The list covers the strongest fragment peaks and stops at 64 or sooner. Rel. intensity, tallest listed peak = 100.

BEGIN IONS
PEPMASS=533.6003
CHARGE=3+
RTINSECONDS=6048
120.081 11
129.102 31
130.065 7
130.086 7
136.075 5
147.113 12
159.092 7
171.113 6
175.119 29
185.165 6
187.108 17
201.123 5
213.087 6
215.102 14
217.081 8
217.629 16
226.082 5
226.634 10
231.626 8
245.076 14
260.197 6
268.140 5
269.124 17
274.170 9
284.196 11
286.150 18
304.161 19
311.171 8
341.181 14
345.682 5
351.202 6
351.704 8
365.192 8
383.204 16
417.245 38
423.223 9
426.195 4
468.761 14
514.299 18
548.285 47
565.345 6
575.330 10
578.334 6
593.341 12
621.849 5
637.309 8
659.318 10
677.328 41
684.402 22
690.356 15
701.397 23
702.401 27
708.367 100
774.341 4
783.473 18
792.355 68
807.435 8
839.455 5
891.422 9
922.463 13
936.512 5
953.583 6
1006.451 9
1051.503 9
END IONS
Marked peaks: 175.119 [y1] | 304.161 [y2] | 417.245 [y3] | 548.285 [y4] | 677.328 [y5] | 792.355 [y6] | 891.422 [y7] | 1006.451 [y8] | 286.150 [b2] | 383.204 [b3] | 593.341 [b5] | 708.367 [b6] | 807.435 [b7] | 922.463 [b8] | 1051.503 [b9] | 659.318 [y5-H2O] | 774.341 [y6-H2O] | 268.140 [b2-H2O] | 269.124 [b2-NH3] | 365.192 [b3-H2O] | 231.626 [b4-H2O++] | 575.330 [b5-H2O] | 690.356 [b6-H2O] | 345.682 [b6-H2O++] | 565.345 [a5] | 187.108 [int(DV-CO)] | 215.102 [int(DV)] | 217.081 [int(DE-CO)] | 245.076 [int(DE)] | 423.223 [int(PPLD)]
Likeliest peptide: ERPPLDVDEMLER (99%)
Elemental formula: C67H111N19O24S
Precursor error: +1.3 ppm
Matched intensity: 62%
Cleavages seen: 10 of 12
Taxon: Homo sapiens
Observed mass: 1597.779 Da

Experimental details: Species listed for the study: Homo sapiens and Mus musculus. Digestion enzyme: trypsin. Tandem mass spectra were obtained on Q Exactive.